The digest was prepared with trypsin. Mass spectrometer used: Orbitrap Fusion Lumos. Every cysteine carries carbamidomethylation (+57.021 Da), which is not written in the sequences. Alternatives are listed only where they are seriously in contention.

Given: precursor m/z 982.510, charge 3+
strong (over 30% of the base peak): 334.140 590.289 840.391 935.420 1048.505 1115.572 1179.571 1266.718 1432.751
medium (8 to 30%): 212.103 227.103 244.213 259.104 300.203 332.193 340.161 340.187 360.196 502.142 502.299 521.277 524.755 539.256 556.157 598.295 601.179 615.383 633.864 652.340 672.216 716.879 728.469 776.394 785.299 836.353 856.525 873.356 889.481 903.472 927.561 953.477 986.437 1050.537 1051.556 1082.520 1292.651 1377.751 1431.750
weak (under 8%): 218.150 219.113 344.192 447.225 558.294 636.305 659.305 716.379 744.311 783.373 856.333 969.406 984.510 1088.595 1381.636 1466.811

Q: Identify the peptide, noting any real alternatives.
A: M[+15.9949]LVDM[+15.9949]VDVIFADVAQPNQAQIIGLNAK, probability 0.99

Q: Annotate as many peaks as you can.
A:
| m/z | ion |
|---|---|
| 1266.718 | y12 |
| 1048.505 | b9 |
| 935.420 | b8 |
| 334.140 | internal-FAD |
| 502.299 | y5 |
| 615.383 | y6 |
| 836.353 | b7 |
| 633.864 | y12^2+ |
| 927.561 | y9 |
| 332.193 | y3 |
| 539.256 | internal-PNQAQ |
| 340.161 | internal-QPN |
| 728.469 | y7 |
| 856.525 | y8 |
| 360.196 | b3 |
| 652.340 | internal-PNQAQI |
| 1377.751 | y13-NH3 |
| 447.225 | internal-IFAD |
| 1381.636 | b12 |
| 984.510 | b9-CH4SO |
| 218.150 | y2 |